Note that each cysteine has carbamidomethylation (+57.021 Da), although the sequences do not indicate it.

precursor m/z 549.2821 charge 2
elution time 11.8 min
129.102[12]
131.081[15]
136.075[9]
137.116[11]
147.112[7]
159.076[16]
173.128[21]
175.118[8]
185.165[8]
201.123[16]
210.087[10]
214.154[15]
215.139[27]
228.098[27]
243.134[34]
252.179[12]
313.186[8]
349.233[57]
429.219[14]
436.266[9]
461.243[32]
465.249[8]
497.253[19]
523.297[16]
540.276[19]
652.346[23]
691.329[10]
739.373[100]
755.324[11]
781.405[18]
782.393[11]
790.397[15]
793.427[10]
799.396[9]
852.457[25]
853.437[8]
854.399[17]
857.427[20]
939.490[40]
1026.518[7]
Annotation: 739.373 is y7 | 349.233 is y3 | 939.490 is y9 | 461.243 is y9-H2O(2+) | 228.098 is b3-H2O | 852.457 is y8 | 652.346 is y6 | 173.128 is internal SL-CO | 540.276 is precursor-H2O(2+) | 523.297 is y5 | 159.076 is b2 | 201.123 is internal SL | 131.081 is a2 | 252.179 is y2 | 137.116 is y1-H2O | 436.266 is y4 | 1026.518 is y10
Matches:
1. ASSLSESSPPK(+8) (confidence 0.99)
Modifications: a heavy SILAC label on K11
Chemical formula: C39[13C]6H76N10[15N]2O19
Calculated mass: 1096.5492 Da
Precursor error: +0.4 ppm
Explained intensity: 59%
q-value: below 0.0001
Source protein: LIM domain and actin-binding protein 1 (LIMA1, Q9UHB6)
Protein positions: 367-377
Species: Homo sapiens
Neutral mass: 1096.550 Da

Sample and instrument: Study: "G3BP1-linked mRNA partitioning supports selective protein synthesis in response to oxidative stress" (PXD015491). Material from Homo sapiens was analysed. The sample: strain: PC-3; material: cells; extract: streptavidin pull-down of APEX-biotinylated proteins; silac mix: light empty-vector APEX control and heavy APEX-G3BP1. The protein sample was treated with trypsin for digestion. Mass spectrometer: Orbitrap Fusion Lumos. Fragmentation method: HCD.